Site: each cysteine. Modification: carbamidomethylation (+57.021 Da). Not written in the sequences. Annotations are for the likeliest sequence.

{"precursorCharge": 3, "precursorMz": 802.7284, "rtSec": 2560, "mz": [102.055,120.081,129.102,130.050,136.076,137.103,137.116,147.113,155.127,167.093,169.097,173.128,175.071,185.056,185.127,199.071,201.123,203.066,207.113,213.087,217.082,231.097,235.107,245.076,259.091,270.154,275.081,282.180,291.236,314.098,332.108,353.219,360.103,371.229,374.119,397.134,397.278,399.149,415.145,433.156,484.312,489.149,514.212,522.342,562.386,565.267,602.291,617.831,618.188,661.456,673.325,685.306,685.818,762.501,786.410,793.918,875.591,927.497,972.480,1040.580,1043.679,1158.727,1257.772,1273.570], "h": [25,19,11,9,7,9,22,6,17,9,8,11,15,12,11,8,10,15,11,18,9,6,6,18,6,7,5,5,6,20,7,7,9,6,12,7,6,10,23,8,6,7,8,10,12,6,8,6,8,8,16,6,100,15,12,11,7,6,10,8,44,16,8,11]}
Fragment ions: 1043.679: y10; 102.055: Imm-E; 415.145: b4-H2O; 137.116: y1-H2O; 314.098: b3-H2O; 155.127: y1; 762.501: y7; 175.071: a2; 203.066: b2; 374.119: internal EDE; 562.386: y5; 185.056: b2-H2O; 522.342: y10^2; 360.103: internal DED; 1257.772: y12; 514.212: b5-H2O; 661.456: y6; 433.156: b4; 332.108: b3; 875.591: y8; 489.149: internal DEDE; 291.236: y2; 371.229: internal LTVG; 282.180: internal PAL
Interpretation: DSETVDEDEEVDPALTVGTIK[+8.0142]K[+8.0142], 99%
Modified residues: a heavy SILAC label on K21 and a heavy SILAC label on K22; Explained intensity: 41%; Protein: Protein RRP5 homolog (PDCD11, Q14690); Species: Homo sapiens; Observed mass: 2405.163 Da

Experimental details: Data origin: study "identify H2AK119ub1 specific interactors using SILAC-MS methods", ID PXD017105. The sample is from Homo sapiens. Sample details: strain: HEK293T; material: nuclear extract pull-down; extract: mononucleosome pull-down, in-gel digest; bait: H2AK119ub1 mononucleosome and unmodified H2A mononucleosome mixed. Enzyme: trypsin. Tandem mass spectra were obtained on Q Exactive by means of HCD fragmentation.